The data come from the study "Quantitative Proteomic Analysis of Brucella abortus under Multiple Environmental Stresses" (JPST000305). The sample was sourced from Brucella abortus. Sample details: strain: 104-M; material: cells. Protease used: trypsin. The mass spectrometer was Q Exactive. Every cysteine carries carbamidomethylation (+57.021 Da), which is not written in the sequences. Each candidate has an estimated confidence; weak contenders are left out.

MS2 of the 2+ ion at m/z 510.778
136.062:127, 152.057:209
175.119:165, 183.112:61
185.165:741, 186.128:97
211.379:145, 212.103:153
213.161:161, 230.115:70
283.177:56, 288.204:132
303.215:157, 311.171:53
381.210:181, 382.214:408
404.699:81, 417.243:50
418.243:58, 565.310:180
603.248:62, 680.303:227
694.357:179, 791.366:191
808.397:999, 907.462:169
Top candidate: LVNEFDRK
Confidence: confident, 99%
Modified residues: none; Molecular formula: C45H73N13O14; Protein match: enoyl-CoA hydratase (fadB, Q578S1); Residues: 588-595; Taxon: Brucella abortus; Neutral mass: 1019.541 Da; Order not fixed by the main ion series: R7-K8
What each peak is:
  808.397 y_6
  185.165 a_2
  791.366 y_6-NH3
  565.310 y_4
  694.357 y_5
  907.462 y_7
  213.161 b_2
  303.215 y_2
  404.699 y_6++
  418.243 y_3